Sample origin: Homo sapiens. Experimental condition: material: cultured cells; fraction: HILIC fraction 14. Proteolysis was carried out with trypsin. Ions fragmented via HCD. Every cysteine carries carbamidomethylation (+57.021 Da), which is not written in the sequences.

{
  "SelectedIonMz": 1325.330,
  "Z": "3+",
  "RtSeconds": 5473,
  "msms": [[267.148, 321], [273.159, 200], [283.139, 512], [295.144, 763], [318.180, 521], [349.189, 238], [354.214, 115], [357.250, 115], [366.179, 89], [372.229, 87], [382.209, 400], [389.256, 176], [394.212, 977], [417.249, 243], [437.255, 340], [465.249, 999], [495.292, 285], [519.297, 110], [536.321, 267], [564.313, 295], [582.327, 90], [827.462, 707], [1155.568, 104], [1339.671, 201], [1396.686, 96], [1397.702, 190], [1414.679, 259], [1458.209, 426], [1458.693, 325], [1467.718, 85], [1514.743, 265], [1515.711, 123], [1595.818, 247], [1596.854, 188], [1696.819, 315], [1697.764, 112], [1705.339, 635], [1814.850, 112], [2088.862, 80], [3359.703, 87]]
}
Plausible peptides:
* FFVAVPGQVISPQSSSSGTDLTGDKAGPSAQEPGSQTPLK selected as M+1 [0.90]
Modifications: none; Elemental formula: C173H274N46O61; Calculated monoisotopic mass: 3971.9753 Da; Share of listed intensity explained: 81%; Bond coverage: 13 of 39; Taxon: Homo sapiens; Measured neutral mass: 3972.968 Da (M+1 peak); Stretches of unproven order: P6-V9, P12-D24, P28-E32, P33-T37, P38-K40
Peaks accounted for:
267.148	a2
283.139	internal PGQ
295.144	b2
318.180	internal FVA
354.214	internal KAGP
357.250	y3
382.209	internal VPGQ
394.212	b3
417.249	internal FVAV
437.255	a4
465.249	b4
495.292	internal PGQVI
536.321	a5
564.313	b5
582.327	internal PGQVIS
827.462	y8
1339.671	y13
1396.686	y14
1414.679	y29++
1458.209	y30++
1467.718	y15
1514.743	y31++
1595.818	y16
1696.819	y35-NH3++
1705.339	y35++